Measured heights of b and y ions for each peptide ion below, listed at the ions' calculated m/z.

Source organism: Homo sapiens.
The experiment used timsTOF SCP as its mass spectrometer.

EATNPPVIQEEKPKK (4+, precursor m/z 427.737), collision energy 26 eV
372.261 36 y3
379.724 91 y6²⁺
416.178 59 b4
500.295 100 y8²⁺
500.355 39 y4
513.230 25 b5
549.830 90 y9²⁺
598.356 57 y10²⁺
610.283 63 b6
646.882 77 y11²⁺
758.441 36 y6
886.499 50 y7
999.583 17 y8
1098.652 70 y9

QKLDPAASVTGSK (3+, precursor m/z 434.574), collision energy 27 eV
243.140 21 b4²⁺
257.161 20 b2
291.166 31 y3
291.666 31 b5²⁺
327.184 42 b6²⁺
362.703 46 b7²⁺
370.245 19 b3
392.214 63 y4
485.272 42 b4
491.282 67 y5
578.304 32 b12²⁺
578.314 100 y6
582.325 26 b5
649.352 31 y7
653.362 11 b6
720.389 11 y8
724.399 29 b7
811.431 10 b8
817.441 20 y9
932.468 21 y10

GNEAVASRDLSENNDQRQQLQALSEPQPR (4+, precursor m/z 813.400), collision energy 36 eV
372.151 96 b4
413.725 68 y7²⁺
450.712 83 b9²⁺
471.220 55 b5
497.283 100 y4
542.257 69 b6
626.326 67 y5
713.358 37 y6
826.442 17 y7
897.466 35 y15²⁺
897.479 36 y8
992.957 71 b18²⁺
1025.537 32 y9
1056.986 62 b19²⁺
1213.076 83 b22²⁺

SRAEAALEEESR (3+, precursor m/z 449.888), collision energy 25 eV
262.151 55 y2
350.193 53 b7²⁺
444.220 81 b4
520.236 42 y4
586.294 70 b6
649.279 100 y5
699.378 72 b7
762.363 45 y6

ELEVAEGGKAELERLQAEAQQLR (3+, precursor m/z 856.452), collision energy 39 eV
372.177 33 b3
416.262 54 y3
542.282 76 b5
606.844 27 y10²⁺
671.325 81 b6
727.907 59 y12²⁺
815.437 28 y7
827.947 100 y14²⁺
876.960 90 b16²⁺
913.463 7 b9
949.016 68 y17²⁺
1013.537 56 y18²⁺
1049.056 62 y19²⁺
1056.580 34 y9

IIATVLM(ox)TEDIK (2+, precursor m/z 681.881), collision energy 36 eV
227.175 100 b2
260.197 57 y2
298.213 51 b3
375.224 46 y3
498.329 30 b5
504.266 50 y4
605.314 66 y5
611.413 37 b6
752.349 37 y6
865.434 41 y7
964.502 39 y8
1065.550 22 y9
1136.587 38 y10

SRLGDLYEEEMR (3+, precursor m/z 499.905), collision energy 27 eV
306.159 39 y2
321.682 17 b6²⁺
357.224 7 b3
403.214 14 b7²⁺
414.246 14 b4
428.679 14 y6²⁺
435.202 33 y3
467.735 20 b8²⁺
529.273 91 b5
564.245 67 y4
642.357 92 b6
693.287 100 y5
805.420 10 b7
856.351 26 y6
934.463 9 b8
1063.505 10 b9

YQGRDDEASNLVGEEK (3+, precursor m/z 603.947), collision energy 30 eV
276.155 33 y2
292.129 23 b2
349.151 34 b3
368.156 33 b6²⁺
405.198 26 y3
462.219 100 y4
468.196 44 b8²⁺
561.288 94 y5
568.734 37 b10²⁺
620.279 27 b5
674.372 96 y6
674.810 33 b12²⁺
735.306 52 b6
759.855 61 y14²⁺
788.415 47 y7
823.884 37 y15²⁺
864.348 40 b7
875.447 29 y8
935.385 8 b8
946.484 38 y9
1022.417 20 b9
1136.460 14 b10

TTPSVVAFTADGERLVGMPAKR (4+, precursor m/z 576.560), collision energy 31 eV
471.304 19 y4
607.345 100 y11²⁺
659.366 31 y6
664.859 59 y12²⁺
700.377 32 y13²⁺
750.901 28 y14²⁺
758.434 36 y7
824.435 29 y15²⁺
859.954 63 y16²⁺
909.488 58 y17²⁺
1002.538 56 y19²⁺

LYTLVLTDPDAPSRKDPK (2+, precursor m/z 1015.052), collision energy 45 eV
244.166 57 y2
277.155 98 b2
378.202 87 b3
491.286 100 b4
590.355 67 b5
898.510 68 y8
919.513 75 b8
1016.566 61 b9
1110.590 84 y10

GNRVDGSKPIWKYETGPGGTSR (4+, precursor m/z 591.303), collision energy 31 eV
287.651 73 y6²⁺
316.162 90 y7²⁺
328.173 57 b3
420.220 19 y4
477.242 61 y5
512.738 81 y10²⁺
512.780 98 b10²⁺
542.268 71 b5
574.294 23 y6
599.290 93 b6
631.316 19 y7
669.867 58 b12²⁺
686.322 74 b7
726.367 62 y13²⁺
732.363 90 y8
774.894 100 y14²⁺
814.417 27 b8

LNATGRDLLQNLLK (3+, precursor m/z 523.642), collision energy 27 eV
487.324 29 y4
585.354 88 y10²⁺
615.382 79 y5
635.878 61 y11²⁺
671.396 77 y12²⁺
728.418 100 y13²⁺
841.453 25 b8

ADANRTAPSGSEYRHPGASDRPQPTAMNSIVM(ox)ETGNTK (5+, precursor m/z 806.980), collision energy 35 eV
398.679 81 y7²⁺
399.199 14 b8²⁺
419.225 39 y4
448.213 84 y8²⁺
471.225 59 b10²⁺
520.273 39 y5
649.315 34 y6
700.337 53 b7
706.331 79 y13²⁺
796.351 67 y7
807.374 100 b15²⁺
895.419 19 y8
995.988 33 y18²⁺